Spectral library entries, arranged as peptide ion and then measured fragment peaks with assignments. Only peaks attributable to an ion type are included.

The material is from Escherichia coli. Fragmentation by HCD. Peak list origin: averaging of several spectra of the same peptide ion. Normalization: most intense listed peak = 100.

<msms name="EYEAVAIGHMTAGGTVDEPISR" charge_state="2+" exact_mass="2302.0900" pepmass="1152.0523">
<mz>175.1188 201.0871 262.1507 265.1176 275.1020 293.1128 404.1446 422.1554 472.2873 475.1819 493.1927 574.2502 592.2605 601.3295 663.2989 716.3582 970.4611 1030.5156 1202.5995 1333.6378 1470.6982 1527.7207 1640.8022 1702.7780 1711.8403</mz>
<intensity>9 8 8 8 13 19 19 25 66 25 38 9 28 98 43 12 18 33 50 45 36 100 38 18 34</intensity>
<ion>"y1" "int(EA)" "y2" "a2" "b2-H2O" "b2" "b3-H2O" "b3" "y4" "b4-H2O" "b4" "b5-H2O" "b5" "y5" "b6" "y6" "b9" "y10" "y12" "y13" "y14" "y15" "y16" "b17" "y17"</ion>
</msms>
Probability: 99%

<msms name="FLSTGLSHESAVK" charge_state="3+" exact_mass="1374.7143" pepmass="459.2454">
<mz>102.0554 110.0716 120.0809 129.1023 130.0863 147.1127 161.0920 171.0763 173.1283 189.0868 201.1232 225.0986 228.0976 233.1646 246.1085 246.1807 261.1597 317.2187 335.6793 379.1952 404.2508 435.7384 464.2483 505.7676 514.7719 533.2927 549.2832 558.2882 614.8311 670.3520 757.3832 927.4888 1028.5370</mz>
<intensity>4 6 100 20 13 19 7 4 2 5 4 1 9 42 5 4 7 2 2 5 4 2 10 3 8 5 3 13 2 7 16 11 2</intensity>
<ion>"imm. E" "imm. H" "imm. F" "y1-H2O" "y1-NH3" "y1" "int(ST-CO)" "int(ST-H2O)" "int(LS-CO)" "int(ST)" "int(LS)" "int(SH)" "int(STG-H2O)" "a2" "int(STG)" "y2" "b2" "y3" "y6²⁺" "y7²⁺" "y4" "y8²⁺" "y9²⁺" "y10-H2O²⁺" "y10²⁺" "y5" "y11-H2O²⁺" "y11²⁺" "y12²⁺" "y6" "y7" "y9" "y10"</ion>
</msms>
Probability: 99%

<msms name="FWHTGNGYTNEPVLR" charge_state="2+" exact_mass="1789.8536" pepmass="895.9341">
<mz>136.0757 158.0924 159.0917 175.1189 197.1286 211.1189 221.1034 239.1139 271.1764 288.2029 306.1600 324.1456 334.1547 410.1769 453.2013 467.2981 471.2139 484.3243 554.2511 572.2606 611.2733 613.3673 720.3549 727.4102 729.3600 743.3262 813.3955 813.8907 822.4015 828.4591 886.9299 887.4287 991.5212 1048.5426 1162.5865 1202.5806 1219.6067 1302.6398 1303.6350 1307.5453 1320.6545 1457.7142</mz>
<intensity>9 4 10 43 6 5 5 43 6 8 15 29 6 5 11 8 76 59 4 14 4 8 54 12 61 5 5 8 7 23 18 23 12 30 20 9 87 9 13 7 100 21</intensity>
<ion>"imm. Y" "y1-NH3" "imm. W" "y1" "int(PV)" "int(HT-CO)" "int(HT-H2O)" "int(HT)" "y2-NH3" "y2" "a2" "int(WH)" "b2" "int(HTGN)" "b3-H2O" "y4-NH3" "b3" "y4" "b4-H2O" "b4" "b5-H2O" "y5" "y13-H2O²⁺" "y6" "y13²⁺" "b6" "y14-H2O²⁺" "y14-NH3²⁺" "y14²⁺" "y7" "parent-H2O²⁺" "parent-NH3²⁺" "y8" "y9" "y10" "y11-NH3" "y11" "y12-H2O" "y12-NH3" "b11" "y12" "y13"</ion>
</msms>
Probability: 99%